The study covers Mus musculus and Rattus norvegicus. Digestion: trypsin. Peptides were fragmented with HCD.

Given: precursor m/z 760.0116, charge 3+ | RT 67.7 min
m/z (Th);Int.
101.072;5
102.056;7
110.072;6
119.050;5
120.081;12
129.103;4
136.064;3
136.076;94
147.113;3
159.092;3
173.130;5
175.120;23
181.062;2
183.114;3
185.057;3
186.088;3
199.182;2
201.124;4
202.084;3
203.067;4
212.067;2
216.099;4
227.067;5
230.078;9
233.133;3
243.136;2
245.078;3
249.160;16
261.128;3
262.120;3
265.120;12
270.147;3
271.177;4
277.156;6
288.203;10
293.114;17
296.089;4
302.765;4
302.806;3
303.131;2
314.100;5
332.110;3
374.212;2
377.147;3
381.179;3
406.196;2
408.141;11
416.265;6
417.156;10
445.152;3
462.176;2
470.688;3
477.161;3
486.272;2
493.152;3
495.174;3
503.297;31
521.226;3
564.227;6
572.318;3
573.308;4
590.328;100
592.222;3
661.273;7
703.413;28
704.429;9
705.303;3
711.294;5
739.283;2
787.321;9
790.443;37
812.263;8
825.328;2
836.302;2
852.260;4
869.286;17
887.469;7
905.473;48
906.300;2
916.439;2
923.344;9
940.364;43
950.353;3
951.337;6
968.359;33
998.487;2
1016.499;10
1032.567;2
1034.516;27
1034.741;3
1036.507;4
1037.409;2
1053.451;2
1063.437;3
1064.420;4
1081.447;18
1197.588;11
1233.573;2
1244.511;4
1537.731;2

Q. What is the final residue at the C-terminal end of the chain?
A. R (arginine).

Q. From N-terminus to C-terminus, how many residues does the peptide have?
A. It has 19 residues.

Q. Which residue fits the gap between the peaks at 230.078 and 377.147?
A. For a gap of 147.069, the match is phenylalanine (F), with residue mass 147.068.

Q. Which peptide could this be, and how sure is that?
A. DNFFHC(triox)GVLYEDSLSSQIR (confidence 90%)

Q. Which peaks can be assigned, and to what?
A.
101.072 imm(Q)
102.056 imm(E)
110.072 imm(H)
120.081 imm(F)
136.076 imm(Y)
173.130 internal-SL-CO
175.120 y1
183.114 internal-SL-H2O
185.057 internal-DS-H2O
201.124 internal-SL
202.084 a2
203.067 internal-DS
212.067 b2-H2O
216.099 internal-SQ
227.067 internal-ED-H2O
230.078 b2
245.078 internal-ED
249.160 internal-LY-CO
262.120 internal-NF
265.120 internal-YE-CO
271.177 y2-NH3
277.156 internal-LY
288.203 y2
293.114 internal-YE
303.131 internal-SSQ
314.100 internal-EDS-H2O
332.110 internal-EDS
377.147 b3
406.196 internal-LYE
408.141 internal-YED
416.265 y3
445.152 internal-HC(triox)GV
486.272 y4-NH3
493.152 internal-FHC(triox)G
495.174 internal-YEDS
503.297 y4
521.226 internal-LYED
572.318 y5-H2O
590.328 y5
661.273 b5
703.413 y6
790.443 y7
812.263 b6
852.260 b7-NH3
869.286 b7
887.469 y8-H2O
905.473 y8
940.364 a8
950.353 b8-H2O
951.337 b8-NH3
968.359 b8
1016.499 y9-H2O
1034.516 y9
1053.451 a9
1063.437 b9-H2O
1064.420 b9-NH3
1081.447 b9
1197.588 y10
1244.511 b10

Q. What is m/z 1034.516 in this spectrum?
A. m/z 1034.516, ion y9, the last 9 residues (EDSLSSQIR), charge 1+.

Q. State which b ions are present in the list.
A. b2, b3, b5, b6, b7, b8, b9 and b10.